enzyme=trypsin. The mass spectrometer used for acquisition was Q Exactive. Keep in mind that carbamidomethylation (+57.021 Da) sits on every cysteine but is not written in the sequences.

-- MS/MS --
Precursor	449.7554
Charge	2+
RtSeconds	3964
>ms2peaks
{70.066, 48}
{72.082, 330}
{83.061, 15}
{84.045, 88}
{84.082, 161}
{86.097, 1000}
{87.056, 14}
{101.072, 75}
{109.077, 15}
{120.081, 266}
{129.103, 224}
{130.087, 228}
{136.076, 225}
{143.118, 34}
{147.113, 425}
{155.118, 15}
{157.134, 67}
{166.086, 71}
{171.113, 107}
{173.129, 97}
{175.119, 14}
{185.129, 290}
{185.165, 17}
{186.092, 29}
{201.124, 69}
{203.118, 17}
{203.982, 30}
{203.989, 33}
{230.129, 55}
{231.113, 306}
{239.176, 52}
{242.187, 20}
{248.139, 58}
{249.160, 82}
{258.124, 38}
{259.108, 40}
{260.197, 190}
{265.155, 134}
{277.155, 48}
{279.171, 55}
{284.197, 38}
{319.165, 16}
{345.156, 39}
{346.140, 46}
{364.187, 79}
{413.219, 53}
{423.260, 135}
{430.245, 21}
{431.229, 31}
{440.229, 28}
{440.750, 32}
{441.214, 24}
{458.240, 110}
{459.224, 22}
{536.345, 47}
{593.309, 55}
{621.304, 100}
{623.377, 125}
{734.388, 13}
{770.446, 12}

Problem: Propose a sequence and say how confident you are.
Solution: QFSLYIK, 0.99

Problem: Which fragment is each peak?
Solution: 84.045 is Imm-Q-NH3 | 84.082 is Imm-K-NH3 | 86.097 is Imm-L/I | 101.072 is a1 | 120.081 is Imm-F | 129.103 is y1-H2O | 130.087 is y1-NH3 | 136.076 is Imm-Y | 147.113 is y1 | 173.129 is internal SL-CO | 201.124 is internal SL | 242.187 is y2-H2O | 248.139 is a2 | 249.160 is internal LY-CO | 258.124 is b2-H2O | 259.108 is b2-NH3 | 260.197 is y2 | 277.155 is internal LY | 345.156 is b3-H2O | 346.140 is b3-NH3 | 364.187 is internal SLY | 423.260 is y3 | 440.750 is p-H2O++ | 458.240 is b4-H2O | 459.224 is b4-NH3 | 536.345 is y4 | 621.304 is b5-H2O | 623.377 is y5 | 734.388 is b6-H2O | 770.446 is y6

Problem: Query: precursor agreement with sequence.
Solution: From the calculated m/z, 449.7553, an error of +0.3 ppm follows.